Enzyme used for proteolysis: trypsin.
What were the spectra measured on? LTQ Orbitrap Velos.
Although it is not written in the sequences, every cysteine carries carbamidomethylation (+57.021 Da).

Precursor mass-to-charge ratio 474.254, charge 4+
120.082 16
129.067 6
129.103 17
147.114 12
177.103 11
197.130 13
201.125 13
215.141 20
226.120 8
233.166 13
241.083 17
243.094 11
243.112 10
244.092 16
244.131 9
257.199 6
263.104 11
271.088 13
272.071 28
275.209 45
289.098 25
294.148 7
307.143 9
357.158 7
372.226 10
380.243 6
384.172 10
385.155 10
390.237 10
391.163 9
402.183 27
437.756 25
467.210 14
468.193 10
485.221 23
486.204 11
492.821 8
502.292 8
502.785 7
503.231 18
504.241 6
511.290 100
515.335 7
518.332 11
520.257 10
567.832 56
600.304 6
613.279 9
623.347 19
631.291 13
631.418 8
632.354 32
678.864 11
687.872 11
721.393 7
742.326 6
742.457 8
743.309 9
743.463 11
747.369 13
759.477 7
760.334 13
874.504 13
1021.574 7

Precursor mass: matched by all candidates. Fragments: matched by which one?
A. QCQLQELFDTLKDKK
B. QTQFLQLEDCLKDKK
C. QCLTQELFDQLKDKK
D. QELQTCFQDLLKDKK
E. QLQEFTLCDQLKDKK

C, namely QCLTQELFDQLKDKK. Matched b and y ions by option: 6 for A, 5 for B, 18 for C, 8 for D and 10 for E.

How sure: confident, 99%
Annotated peaks:
- 120.082: imm F
- 129.103: y_1-18
- 147.114: y_1
- 197.130: LT-18 internal
- 215.141: LT internal
- 244.092: DQ internal
- 244.131: KD internal
- 257.199: y_2-18
- 263.104: FD internal
- 271.088: b_2-18
- 272.071: b_2-17
- 275.209: y_2
- 289.098: b_2
- 372.226: y_3-18
- 380.243: y_6^2
- 384.172: b_3-18
- 385.155: b_3-17
- 390.237: y_3
- 391.163: FDQ internal
- 402.183: b_3
- 437.756: y_7^2
- 485.221: b_4-18
- 486.204: b_4-17
- 503.231: b_4
- 511.290: y_8^2
- 518.332: y_4
- 567.832: y_9^2
- 613.279: b_5-18
- 623.347: y_10-18^2
- 631.291: b_5
- 631.418: y_5
- 632.354: y_10^2
- 687.872: y_11-17^2
- 742.326: b_6-18
- 742.457: y_6-17
- 743.309: b_6-17
- 759.477: y_6
- 760.334: b_6
- 874.504: y_7
- 1021.574: y_8